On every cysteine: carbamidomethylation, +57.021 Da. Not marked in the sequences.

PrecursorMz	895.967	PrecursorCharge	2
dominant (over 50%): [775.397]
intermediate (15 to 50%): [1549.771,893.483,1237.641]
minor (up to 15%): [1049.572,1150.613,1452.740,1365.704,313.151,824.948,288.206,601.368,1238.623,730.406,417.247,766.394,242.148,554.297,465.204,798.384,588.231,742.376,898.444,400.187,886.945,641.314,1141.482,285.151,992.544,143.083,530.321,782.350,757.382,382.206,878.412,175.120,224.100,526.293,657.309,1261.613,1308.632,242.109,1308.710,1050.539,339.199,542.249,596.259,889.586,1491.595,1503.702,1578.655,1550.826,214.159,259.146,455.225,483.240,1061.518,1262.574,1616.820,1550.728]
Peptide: AAVPSGASTGVYEALELR, 0.99
Mods: none; Molecular formula: C78H127N21O27; Calculated mass: 1789.9210 Da; Intensity explained: 81%; Bonds covered: 15 of 17; Measured neutral mass: 1789.919 Da
Peak annotations:
143.083: b2
175.120: y1
214.159: a3
242.148: b3
288.206: y2
313.151: internal-PSGA
339.199: b4
400.187: internal-PSGAS
417.247: y3
530.321: y4
554.297: b7
601.368: y5
641.314: b8
730.406: y6
742.376: b9
766.394: y15-H2O^2
775.397: y15^2
886.945: p-H2O^2
893.483: y7
992.544: y8
1049.572: y9
1061.518: b12
1150.613: y10
1237.641: y11
1261.613: b14
1365.704: y13
1452.740: y14
1549.771: y15
1616.820: b17

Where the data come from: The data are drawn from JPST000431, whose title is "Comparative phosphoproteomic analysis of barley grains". The sample: organism: Hordeum vulgare; material: seed embryo; extract: phosphopeptide enrichment (HAMMOC). The digest was prepared with trypsin. Measurements were performed with TripleTOF 5600 as the instrument.